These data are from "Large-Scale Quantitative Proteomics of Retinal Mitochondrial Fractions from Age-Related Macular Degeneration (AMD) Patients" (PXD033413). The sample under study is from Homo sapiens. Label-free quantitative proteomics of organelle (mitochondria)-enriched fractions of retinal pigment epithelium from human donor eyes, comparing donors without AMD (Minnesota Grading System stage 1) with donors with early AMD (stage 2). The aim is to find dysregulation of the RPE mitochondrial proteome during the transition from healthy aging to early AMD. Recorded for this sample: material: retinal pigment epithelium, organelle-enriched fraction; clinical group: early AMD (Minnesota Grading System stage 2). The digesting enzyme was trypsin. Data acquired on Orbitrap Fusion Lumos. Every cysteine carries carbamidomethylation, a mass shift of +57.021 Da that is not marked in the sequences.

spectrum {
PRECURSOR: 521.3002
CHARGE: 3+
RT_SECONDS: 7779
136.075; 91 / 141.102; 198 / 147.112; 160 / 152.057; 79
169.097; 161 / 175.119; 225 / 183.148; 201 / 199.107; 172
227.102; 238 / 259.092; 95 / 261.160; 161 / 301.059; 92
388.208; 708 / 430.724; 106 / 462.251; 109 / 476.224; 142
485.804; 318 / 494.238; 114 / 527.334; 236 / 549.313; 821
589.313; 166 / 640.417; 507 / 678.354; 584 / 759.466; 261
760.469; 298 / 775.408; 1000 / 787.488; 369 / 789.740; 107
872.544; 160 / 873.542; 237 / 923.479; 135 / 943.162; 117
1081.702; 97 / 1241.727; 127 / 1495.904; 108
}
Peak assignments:
y1 175.119
internal PE-CO 199.107
internal PE 227.102
internal LF 261.160
y7++ 388.208
b4 527.334
y5 549.313
b5 640.417
y6 678.354
y7 775.408
b6 787.488
Assignment: KWIVLFPEGGFLR
Match confidence: 99%
Could also be: nothing close
PTMs: none
Calculated monoisotopic mass: 1560.8817 Da
Matched intensity: 58%
Cleavages seen: 6 of 12
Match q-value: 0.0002
Source protein: Acyl-CoA:lysophosphatidylglycerol acyltransferase 1 (LPGAT1, Q92604)
Residues whose order the peaks leave open: K1-V4, G9-L12